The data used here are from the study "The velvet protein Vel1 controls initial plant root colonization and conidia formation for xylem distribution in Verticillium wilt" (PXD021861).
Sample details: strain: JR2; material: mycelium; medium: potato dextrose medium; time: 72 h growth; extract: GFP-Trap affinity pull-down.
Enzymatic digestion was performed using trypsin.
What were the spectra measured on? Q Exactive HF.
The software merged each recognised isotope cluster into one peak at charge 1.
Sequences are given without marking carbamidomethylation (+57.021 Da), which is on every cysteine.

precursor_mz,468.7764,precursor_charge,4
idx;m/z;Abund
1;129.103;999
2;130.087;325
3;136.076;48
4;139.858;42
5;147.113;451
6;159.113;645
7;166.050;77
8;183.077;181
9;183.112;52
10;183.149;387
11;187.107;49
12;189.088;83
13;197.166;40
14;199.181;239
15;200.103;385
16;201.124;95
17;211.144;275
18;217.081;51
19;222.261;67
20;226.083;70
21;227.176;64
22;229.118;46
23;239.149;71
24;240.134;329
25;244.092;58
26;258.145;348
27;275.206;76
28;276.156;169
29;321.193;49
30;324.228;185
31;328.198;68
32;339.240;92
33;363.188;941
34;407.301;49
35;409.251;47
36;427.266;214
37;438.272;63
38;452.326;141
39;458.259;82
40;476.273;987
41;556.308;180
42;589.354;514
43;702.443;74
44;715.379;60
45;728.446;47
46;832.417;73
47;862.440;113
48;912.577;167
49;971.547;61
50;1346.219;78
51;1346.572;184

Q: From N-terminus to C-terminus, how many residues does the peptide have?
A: It has 16 residues.

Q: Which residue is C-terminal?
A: K (lysine).

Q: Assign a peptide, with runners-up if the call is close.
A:
  AQKVEFEKPLILLSEK	near certain

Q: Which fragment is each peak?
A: 147.113 = y1+, 276.156 = y2+, 363.188 = y3+, 476.273 = y4+, 589.354 = y5+, 702.443 = y6+, 912.577 = y8+, 200.103 = b2+, 328.198 = b3+, 427.266 = b4+, 556.308 = b5+, 832.417 = b7+, 129.103 = y1-H2O+, 130.087 = y1-NH3+, 258.145 = y2-H2O+, 458.259 = y4-H2O+, 183.077 = b2-NH3+, 409.251 = b4-H2O+, 183.112 = internal LS-H2O, 183.149 = internal PL-CO, 189.088 = internal SE-CO, 199.181 = internal LI-CO, 201.124 = internal LS, 211.144 = internal PL, 217.081 = internal SE, 227.176 = internal LI, 229.118 = internal VE, 324.228 = internal PLI, 339.240 = internal KPL, 452.326 = internal KPLI

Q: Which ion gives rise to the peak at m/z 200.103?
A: At m/z 200.103: b2+, corresponding to the first 2 residues (AQ), charge 1+.

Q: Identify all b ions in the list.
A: b2, b3, b4, b5 and b7.

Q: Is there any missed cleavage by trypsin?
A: 1 (after K3).